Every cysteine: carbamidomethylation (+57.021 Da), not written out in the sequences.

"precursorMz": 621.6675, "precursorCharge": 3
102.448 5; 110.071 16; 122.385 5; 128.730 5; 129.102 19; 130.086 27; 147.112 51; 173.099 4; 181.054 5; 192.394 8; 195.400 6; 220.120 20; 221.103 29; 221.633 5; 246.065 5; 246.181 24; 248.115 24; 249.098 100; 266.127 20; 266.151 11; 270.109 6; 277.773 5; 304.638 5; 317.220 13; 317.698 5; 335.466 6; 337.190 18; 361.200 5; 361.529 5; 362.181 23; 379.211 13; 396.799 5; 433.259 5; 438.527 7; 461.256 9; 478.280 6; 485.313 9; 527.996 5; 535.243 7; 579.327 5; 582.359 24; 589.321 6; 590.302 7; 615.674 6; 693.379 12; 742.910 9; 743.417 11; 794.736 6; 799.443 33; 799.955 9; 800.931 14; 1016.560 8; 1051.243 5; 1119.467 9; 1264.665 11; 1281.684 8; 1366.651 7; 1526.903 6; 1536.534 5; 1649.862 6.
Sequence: QHLVEVRSM[Oxidation]ANPPAAVK, secure, 99%
Modifications: oxidation on M9
Formula: C80H135N25O24S
Precursor mass error: -1.4 ppm
Source protein: Cytoplasmic dynein 1 heavy chain 1 (DYNC1H1, Q14204)
Protein's organism: Homo sapiens
Precursor neutral mass: 1861.981 Da
Identified fragments:
102.448 5 none; 110.071 16 imm H; 122.385 5 none; 128.730 5 none; 129.102 19 y1-H2O+; 130.086 27 y1-NH3+; 147.112 51 y1+; 173.099 4 none; 181.054 5 none; 192.394 8 none; 195.400 6 none; 220.120 20 none; 221.103 29 none; 221.633 5 none; 246.065 5 none; 246.181 24 y2+; 248.115 24 b2-H2O+; 249.098 100 b2-NH3+; 266.127 20 b2+; 266.151 11 internal PPA; 270.109 6 none; 277.773 5 none; 304.638 5 none; 317.220 13 y3+; 317.698 5 none; 335.466 6 none; 337.190 18 internal PPAA; 361.200 5 b3-H2O+; 361.529 5 none; 362.181 23 b3-NH3+; 379.211 13 b3+; 396.799 5 none; 433.259 5 none; 438.527 7 none; 461.256 9 b4-NH3+; 478.280 6 b4+; 485.313 9 y5+; 527.996 5 none; 535.243 7 none; 579.327 5 none; 582.359 24 y6+; 589.321 6 b5-H2O+; 590.302 7 b5-NH3+; 615.674 6 precursor-H2O+++; 693.379 12 y13++; 742.910 9 y14++; 743.417 11 y14++ 13C; 794.736 6 none; 799.443 33 y15++; 799.955 9 none; 800.931 14 none; 1016.560 8 none; 1051.243 5 none; 1119.467 9 none; 1264.665 11 none; 1281.684 8 none; 1366.651 7 none; 1526.903 6 none; 1536.534 5 none; 1649.862 6 none.

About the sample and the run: Taxonomy: Homo sapiens. Digestion of the proteins employed trypsin. Fragmentation was done with HCD.